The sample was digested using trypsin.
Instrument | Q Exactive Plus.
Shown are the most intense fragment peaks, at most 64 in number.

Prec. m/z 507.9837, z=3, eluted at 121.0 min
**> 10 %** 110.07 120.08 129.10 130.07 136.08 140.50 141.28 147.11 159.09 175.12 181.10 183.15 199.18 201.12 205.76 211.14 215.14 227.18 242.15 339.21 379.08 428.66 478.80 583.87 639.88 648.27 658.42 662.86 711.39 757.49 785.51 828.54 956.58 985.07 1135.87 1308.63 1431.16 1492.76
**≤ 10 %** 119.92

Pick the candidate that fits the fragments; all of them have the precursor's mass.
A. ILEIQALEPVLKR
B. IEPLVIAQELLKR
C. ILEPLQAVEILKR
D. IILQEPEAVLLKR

C

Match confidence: 99%
Explained peaks: y1 at 175.12; int. PL-CO at 183.15; a2 at 199.18; int. PL at 211.14; b2 at 227.18; int. LQ at 242.15; y8 2+ at 478.80; y10 2+ at 583.87; y11-NH3 2+ at 639.88; y5 at 658.42; y6 at 757.49; y7 at 828.54; y8 at 956.58